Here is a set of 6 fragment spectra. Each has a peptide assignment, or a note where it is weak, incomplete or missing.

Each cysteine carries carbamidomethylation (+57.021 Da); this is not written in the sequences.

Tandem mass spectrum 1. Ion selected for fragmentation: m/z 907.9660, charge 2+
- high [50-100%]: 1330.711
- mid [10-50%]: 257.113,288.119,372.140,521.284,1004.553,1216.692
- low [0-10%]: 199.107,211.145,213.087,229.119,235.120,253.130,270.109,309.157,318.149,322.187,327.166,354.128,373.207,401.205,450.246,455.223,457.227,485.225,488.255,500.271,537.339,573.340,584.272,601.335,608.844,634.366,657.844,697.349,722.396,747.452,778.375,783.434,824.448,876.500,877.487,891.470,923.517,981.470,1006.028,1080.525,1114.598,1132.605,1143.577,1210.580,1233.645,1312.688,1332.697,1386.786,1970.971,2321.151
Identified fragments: 199.107 [internal PT], 211.145 [internal LP], 229.119 [a2+], 257.113 [b2+], 309.157 [internal PTQ-H2O], 322.187 [y2+], 327.166 [internal PTQ], 354.128 [b3-H2O+], 372.140 [b3+], 450.246 [y3+], 455.223 [internal PTQQ], 457.227 [a4+], 485.225 [b4+], 521.284 [y4+], 634.366 [y5+], 697.349 [internal PTQQEL], 722.396 [y12++], 747.452 [y6+], 876.500 [y7+], 1004.553 [y8+], 1114.598 [y9-H2O+], 1132.605 [y9+], 1233.645 [y10+], 1312.688 [y11-H2O+], 1330.711 [y11+]
Match: [Formyl]-DLDLPTQQELLAQFR
Probability correct: 80%
Alternative assignments: something else 20%

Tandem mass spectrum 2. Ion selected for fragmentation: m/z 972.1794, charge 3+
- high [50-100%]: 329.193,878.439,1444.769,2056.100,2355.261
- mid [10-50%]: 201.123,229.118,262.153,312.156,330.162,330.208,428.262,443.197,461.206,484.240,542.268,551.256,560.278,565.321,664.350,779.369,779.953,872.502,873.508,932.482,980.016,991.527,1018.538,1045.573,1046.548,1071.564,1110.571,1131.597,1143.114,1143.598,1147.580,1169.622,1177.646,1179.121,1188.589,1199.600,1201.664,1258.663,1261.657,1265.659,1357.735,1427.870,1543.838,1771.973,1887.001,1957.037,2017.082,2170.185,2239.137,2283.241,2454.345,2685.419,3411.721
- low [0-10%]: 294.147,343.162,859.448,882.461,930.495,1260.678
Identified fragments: 201.123 [a2+], 229.118 [b2+], 312.156 [b3-H2O+], 329.193 [y3+], 330.162 [b3+], 343.162 [internal DNL], 428.262 [y4+], 443.197 [b4-H2O+], 461.206 [b4+], 542.268 [b5-H2O+], 560.278 [b5+], 565.321 [y5+], 930.495 [y8+], 1177.646 [y23++], 1201.664 [y11+], 1258.663 [y12+], 1357.735 [y13+], 1444.769 [y14+], 1543.838 [y15+], 1957.037 [y19+], 2056.100 [y20+], 2283.241 [y22+], 2685.419 [y26+]
Match: EVTMVANLVADNLVSVGASLEHVHVPGR with an M+1 precursor
Probability correct: 98%
Calculated monoisotopic mass: 2912.5178 Da | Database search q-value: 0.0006

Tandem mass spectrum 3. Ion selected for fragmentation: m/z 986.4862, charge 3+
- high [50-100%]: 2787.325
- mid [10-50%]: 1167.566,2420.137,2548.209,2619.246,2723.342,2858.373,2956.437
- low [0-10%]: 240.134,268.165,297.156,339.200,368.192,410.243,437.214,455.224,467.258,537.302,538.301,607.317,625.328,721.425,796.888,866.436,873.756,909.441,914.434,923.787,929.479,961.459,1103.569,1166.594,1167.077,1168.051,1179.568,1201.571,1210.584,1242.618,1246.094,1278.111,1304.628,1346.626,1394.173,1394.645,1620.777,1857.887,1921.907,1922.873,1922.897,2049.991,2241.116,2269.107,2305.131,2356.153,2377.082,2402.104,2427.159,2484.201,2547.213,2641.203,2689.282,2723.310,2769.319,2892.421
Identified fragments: 240.134 [internal APA], 268.165 [b3+], 297.156 [internal PAAG], 339.200 [b4+], 368.192 [internal PAAGA], 410.243 [b5+], 455.224 [internal PAAGAS], 467.258 [b6+], 537.302 [y5+], 538.301 [b7+], 607.317 [b8-H2O+], 625.328 [b8+], 721.425 [y7+], 961.459 [y17++], 1103.569 [y11-CH4SO+], 1167.077 [y21++], 1167.566 [y11+], 1201.571 [y22-H2O++], 1210.584 [y22++], 1246.094 [y23++], 1304.628 [y12+], 1394.173 [y27++], 1921.907 [y17+], 1922.897 [y17+ 13C], 2049.991 [y18+], 2269.107 [y21-CH4SO+], 2356.153 [y22-CH4SO+], 2402.104 [y22-H2O+], 2420.137 [y22+], 2484.201 [y24-CH4SO+], 2547.213 [b26-H2O+], 2548.209 [y24+], 2619.246 [y25+], 2723.342 [y27-CH4SO+], 2769.319 [y27-H2O+], 2787.325 [y27+], 2858.373 [y28+]
Match: VAPAAGASPS[Formyl]AKPQYTQHPM[Oxidation]SDAIGSFVK
Probability correct: 85%
Alternative assignments: something else 15%
Calculated monoisotopic mass: 2956.4389 Da | Mass error: -0.7 ppm | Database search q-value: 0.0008

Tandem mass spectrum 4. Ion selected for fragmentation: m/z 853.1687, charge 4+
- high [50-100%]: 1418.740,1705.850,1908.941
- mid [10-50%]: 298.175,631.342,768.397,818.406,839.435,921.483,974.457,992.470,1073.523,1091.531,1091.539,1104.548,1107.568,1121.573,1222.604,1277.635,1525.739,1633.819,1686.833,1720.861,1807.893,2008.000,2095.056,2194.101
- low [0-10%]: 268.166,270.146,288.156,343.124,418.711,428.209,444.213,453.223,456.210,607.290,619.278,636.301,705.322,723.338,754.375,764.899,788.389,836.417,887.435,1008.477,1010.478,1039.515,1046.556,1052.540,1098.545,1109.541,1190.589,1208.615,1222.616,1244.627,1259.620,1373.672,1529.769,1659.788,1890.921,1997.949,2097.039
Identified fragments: 270.146 [internal PAT], 288.156 [internal SLS], 343.124 [b4-NH3+], 456.210 [b5-NH3+], 619.278 [b6-NH3+], 631.342 [y6+], 636.301 [b6+], 705.322 [b7-H2O+], 723.338 [b7+], 754.375 [y14-H2O++], 768.397 [y7+], 818.406 [b8-H2O+], 836.417 [b8+], 839.435 [y8+], 921.483 [y9-NH3+], 992.470 [b10-H2O+], 1008.477 [y19++], 1010.478 [b10+], 1052.540 [y10+], 1091.539 [b11-H2O+], 1109.541 [b11+], 1190.589 [b12-H2O+], 1208.615 [b12+], 1277.635 [b13-H2O+], 1525.739 [y14+], 1997.949 [b20+], 2097.039 [b21+]
Match: QSSGLYSLSSVVSVTSSSQP[Oxidation]VTCNVAHPATNTK
Probability correct: 35%
Alternative assignments: something else 65%

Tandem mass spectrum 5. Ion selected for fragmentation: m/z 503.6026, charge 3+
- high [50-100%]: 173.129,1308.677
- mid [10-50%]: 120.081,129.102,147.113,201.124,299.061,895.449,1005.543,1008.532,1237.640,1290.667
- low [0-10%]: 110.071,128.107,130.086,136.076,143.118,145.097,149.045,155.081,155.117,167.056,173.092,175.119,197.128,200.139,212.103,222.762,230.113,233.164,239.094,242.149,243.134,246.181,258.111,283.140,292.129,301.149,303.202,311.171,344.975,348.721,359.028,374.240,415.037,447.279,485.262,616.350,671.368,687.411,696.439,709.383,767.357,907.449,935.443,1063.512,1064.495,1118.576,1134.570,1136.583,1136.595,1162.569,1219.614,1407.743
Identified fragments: 129.102 [y1-H2O+], 130.086 [y1-NH3+], 145.097 [internal AT-CO], 147.113 [y1+], 155.081 [internal AT-H2O], 173.092 [internal AT], 173.129 [a2+], 201.124 [b2+], 212.103 [internal TQ-H2O], 230.113 [internal TQ], 242.149 [internal QL], 246.181 [y2+], 258.111 [internal GEA], 283.140 [internal ATQ-H2O], 301.149 [internal ATQ], 303.202 [y3+], 374.240 [y4+], 671.368 [b7+], 709.383 [y7+], 895.449 [y9+], 1008.532 [y10+], 1118.576 [y11-H2O+], 1136.595 [y11+], 1237.640 [y12+], 1290.667 [y13-H2O+], 1308.677 [y13+], 1407.743 [y14+]
Match: TVATQLGEALEAGVK, carrying a sodium ion in place of a proton (+21.982 Da) at an undetermined site
Probability correct: 90%

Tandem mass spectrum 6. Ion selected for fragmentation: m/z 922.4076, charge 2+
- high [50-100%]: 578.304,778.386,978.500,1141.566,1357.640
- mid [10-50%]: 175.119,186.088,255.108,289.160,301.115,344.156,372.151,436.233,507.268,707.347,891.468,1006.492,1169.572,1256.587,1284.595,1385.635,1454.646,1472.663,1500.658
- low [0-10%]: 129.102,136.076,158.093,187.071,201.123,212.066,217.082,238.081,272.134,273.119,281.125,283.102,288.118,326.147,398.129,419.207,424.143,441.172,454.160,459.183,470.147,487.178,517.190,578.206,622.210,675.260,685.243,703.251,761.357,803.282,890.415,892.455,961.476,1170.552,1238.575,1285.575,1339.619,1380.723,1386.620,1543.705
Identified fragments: nothing assigned
Match: none found

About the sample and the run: Organism: Sordaria macrospora. The study asks which proteins interact with the putative nucleoporin POM33 in Sordaria macrospora, and whether it anchors the STRIPAK complex. TagRFP-T pulldowns from a POM33-TagRFP-T complemented deletion strain were compared with a free TagRFP-T control strain, with three biological replicates in two independent experiments, followed by label-free quantification. Mycelium grown 3 d in liquid BMM; anti-TagRFP-T immunoprecipitation on Protein G Dynabeads; SDS-PAGE, lanes cut into 4 pieces, tryptic in-gel digestion, C18 StageTips; nanoLC C18 94 min gradient, Q Exactive HF, top10 HCD DDA; MaxQuant LFQ. Peptides were produced with trypsin as the protease. Acquisition instrument: Q Exactive HF. Fragment m/z values are singly charged equivalents where a charge could be assigned, and as recorded otherwise.